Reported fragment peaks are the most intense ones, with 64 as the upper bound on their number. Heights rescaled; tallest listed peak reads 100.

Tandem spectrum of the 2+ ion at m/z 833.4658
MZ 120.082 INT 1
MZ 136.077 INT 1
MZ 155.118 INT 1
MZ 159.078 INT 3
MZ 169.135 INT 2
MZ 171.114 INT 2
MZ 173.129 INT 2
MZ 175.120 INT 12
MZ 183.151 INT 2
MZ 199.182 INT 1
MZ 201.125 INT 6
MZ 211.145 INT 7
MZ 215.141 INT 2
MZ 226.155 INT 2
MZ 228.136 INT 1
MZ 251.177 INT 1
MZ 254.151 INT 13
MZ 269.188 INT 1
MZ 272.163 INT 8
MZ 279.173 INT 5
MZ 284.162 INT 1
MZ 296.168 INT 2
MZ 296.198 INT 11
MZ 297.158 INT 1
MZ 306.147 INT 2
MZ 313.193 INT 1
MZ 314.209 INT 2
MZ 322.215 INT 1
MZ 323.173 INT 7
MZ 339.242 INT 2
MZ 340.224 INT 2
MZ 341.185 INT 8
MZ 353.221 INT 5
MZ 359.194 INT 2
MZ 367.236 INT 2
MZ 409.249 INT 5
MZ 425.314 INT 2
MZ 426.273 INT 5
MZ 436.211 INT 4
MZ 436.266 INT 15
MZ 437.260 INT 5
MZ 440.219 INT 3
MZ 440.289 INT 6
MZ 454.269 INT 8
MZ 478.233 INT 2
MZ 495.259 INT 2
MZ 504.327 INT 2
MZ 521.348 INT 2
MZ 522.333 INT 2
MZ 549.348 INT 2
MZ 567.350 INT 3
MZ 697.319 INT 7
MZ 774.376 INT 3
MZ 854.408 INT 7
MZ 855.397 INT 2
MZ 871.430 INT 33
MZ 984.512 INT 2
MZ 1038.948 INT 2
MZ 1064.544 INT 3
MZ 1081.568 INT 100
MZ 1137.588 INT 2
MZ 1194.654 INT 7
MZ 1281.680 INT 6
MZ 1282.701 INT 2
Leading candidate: LGTLSLPLPPAQTSDR (99%)
Precursor mass error: +4.4 ppm
Explained intensity: 69%
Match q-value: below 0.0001
Source protein: DNA-directed RNA polymerase I subunit RPA49 (POLR1E, Q9GZS1)
Protein's organism: Homo sapiens
Observed mass: 1664.917 Da
Order not shown by the fragments: L1-G2, P10-Q12, T13-D15
Matched peaks: 175.120 (y(1)), 478.233 (y(4)), 774.376 (y(7)), 871.430 (y(8)), 436.211 (y(8)++), 984.512 (y(9)), 1081.568 (y(10)), 1194.654 (y(11)), 1281.680 (y(12)), 171.114 (b(2)), 272.163 (b(3)), 854.408 (y(8)-NH3), 1064.544 (y(10)-NH3), 254.151 (b(3)-H2O), 367.236 (b(4)-H2O), 454.269 (b(5)-H2O), 567.350 (b(6)-H2O), 159.078 (int GT), 173.129 (int LS-CO), 183.151 (int LP-CO), 201.125 (int LS), 211.145 (int LP), 215.141 (int TL), 296.198 (int LSL-H2O), 297.158 (int PAQ), 314.209 (int LSL), 359.194 (int GTLS), 495.259 (int PPAQT)

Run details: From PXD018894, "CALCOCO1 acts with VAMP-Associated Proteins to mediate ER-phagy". Organism of origin: Homo sapiens. GFP immunoprecipitation (µMACS), SDS-PAGE, in-gel reduction, alkylation and trypsin digestion, C18 tip cleanup; EASY-nLC1000 with 50 cm C18 EASY-Spray column, 50 min gradient; Q Exactive, data-dependent Top10. The sample: strain: Flp-In T-REx HEK293; material: cell lysate; genotype: stable expression of EGFP-CALCOCO1; treatment: bait: EGFP-CALCOCO1; extract: GFP immunoprecipitate. The proteins underwent trypsin digestion. Acquisition: HCD on Q Exactive.